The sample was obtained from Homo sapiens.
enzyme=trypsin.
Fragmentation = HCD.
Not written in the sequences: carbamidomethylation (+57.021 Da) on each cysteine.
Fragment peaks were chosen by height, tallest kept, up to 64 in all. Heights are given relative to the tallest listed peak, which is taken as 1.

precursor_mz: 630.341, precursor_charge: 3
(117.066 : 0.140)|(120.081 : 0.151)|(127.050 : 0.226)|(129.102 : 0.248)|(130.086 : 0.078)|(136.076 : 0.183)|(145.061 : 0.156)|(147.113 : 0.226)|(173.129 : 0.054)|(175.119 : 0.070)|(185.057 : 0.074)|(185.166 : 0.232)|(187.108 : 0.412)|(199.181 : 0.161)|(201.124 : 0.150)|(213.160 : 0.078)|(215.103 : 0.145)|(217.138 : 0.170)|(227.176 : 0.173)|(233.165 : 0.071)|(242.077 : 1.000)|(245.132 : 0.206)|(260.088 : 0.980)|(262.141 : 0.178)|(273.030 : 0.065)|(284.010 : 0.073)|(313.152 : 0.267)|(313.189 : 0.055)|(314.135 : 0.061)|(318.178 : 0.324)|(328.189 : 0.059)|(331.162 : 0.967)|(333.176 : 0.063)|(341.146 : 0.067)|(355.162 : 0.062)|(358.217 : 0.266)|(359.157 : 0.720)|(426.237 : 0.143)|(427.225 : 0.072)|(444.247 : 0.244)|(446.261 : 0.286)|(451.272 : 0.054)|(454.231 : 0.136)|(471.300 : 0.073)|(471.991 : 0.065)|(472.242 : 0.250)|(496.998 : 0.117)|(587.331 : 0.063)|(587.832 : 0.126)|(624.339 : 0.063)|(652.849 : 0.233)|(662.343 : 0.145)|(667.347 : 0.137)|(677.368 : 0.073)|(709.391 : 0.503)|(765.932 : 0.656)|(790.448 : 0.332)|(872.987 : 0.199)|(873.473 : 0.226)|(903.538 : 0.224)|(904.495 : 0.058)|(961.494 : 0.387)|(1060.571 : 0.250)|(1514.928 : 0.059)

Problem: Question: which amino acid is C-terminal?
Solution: Lysine [K].

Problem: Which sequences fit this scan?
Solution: GSDVIIMLVGNKTDLADK
Conf.: confident, 99%
Other contenders: none

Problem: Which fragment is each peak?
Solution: 117.066 = a(2)+, 127.050 = b(2)-H2O+, 129.102 = y(1)-H2O+, 130.086 = y(1)-NH3+, 145.061 = b(2)+, 147.113 = y(1)+, 185.166 = int VI-CO, 187.108 = int DV-CO, 199.181 = int II-CO, 213.160 = int VI, 215.103 = int DV, 217.138 = int IM-CO, 227.176 = int II, 242.077 = b(3)-H2O+, 245.132 = int IM, 260.088 = b(3)+, 262.141 = y(2)+, 328.189 = int DVI, 331.162 = a(4)+, 333.176 = y(3)+, 341.146 = b(4)-H2O+, 358.217 = int IIM, 359.157 = b(4)+, 444.247 = a(5)+, 446.261 = y(4)+, 454.231 = b(5)-H2O+, 471.300 = int IIML, 472.242 = b(5)+, 587.331 = y(11)++, 624.339 = p-H2O+++, 652.849 = y(12)++, 662.343 = y(6)+, 709.391 = y(13)++, 765.932 = y(14)++, 872.987 = y(16)++, 961.494 = y(9)+, 1060.571 = y(10)+